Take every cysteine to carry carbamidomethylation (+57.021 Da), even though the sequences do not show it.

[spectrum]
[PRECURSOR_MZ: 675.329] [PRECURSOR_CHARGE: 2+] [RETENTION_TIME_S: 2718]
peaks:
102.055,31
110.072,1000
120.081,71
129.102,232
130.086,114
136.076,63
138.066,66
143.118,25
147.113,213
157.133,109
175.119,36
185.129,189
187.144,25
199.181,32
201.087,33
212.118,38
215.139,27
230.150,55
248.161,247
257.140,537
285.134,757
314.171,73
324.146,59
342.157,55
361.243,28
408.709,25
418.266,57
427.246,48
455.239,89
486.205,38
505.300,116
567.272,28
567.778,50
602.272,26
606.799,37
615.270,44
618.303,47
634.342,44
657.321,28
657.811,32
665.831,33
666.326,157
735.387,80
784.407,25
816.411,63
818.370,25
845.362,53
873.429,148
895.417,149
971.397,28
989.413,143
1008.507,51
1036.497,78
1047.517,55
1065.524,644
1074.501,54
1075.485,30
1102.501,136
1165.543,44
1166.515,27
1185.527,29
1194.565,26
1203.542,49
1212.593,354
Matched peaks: 110.072 -> H immonium | 120.081 -> F immonium | 129.102 -> y1-H2O | 130.086 -> y1-NH3 | 147.113 -> y1 | 187.144 -> int(LT-CO) | 215.139 -> int(LT) | 230.150 -> y2-H2O | 248.161 -> y2 | 257.140 -> a2 | 285.134 -> b2 | 324.146 -> b3-H2O | 342.157 -> b3 | 361.243 -> y3 | 418.266 -> y4 | 427.246 -> a4 | 455.239 -> b4 | 486.205 -> b9-H2O++ | 505.300 -> y5 | 602.272 -> b11++ | 606.799 -> y11++ | 615.270 -> b5 | 666.326 -> precursor-H2O++ | 735.387 -> y7 | 845.362 -> b7 | 895.417 -> y8 | 971.397 -> b9-H2O | 989.413 -> b9 | 1008.507 -> y9 | 1047.517 -> y10-H2O | 1065.524 -> y10 | 1074.501 -> a10 | 1102.501 -> b10 | 1185.527 -> b11-H2O | 1203.542 -> b11 | 1212.593 -> y11
Possible sequences:
1. HFGLCSE[+14.0157]SGLTK: 70%
2. another sequence or form: 30%
Observed mass: 1348.643 Da

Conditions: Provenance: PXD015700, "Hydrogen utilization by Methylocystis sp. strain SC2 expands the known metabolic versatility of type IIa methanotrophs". Source organism: Methylocystis hydrogenophila. Sample details: strain: SC2; material: cells. The digest was prepared with trypsin. Spectra from Q Exactive.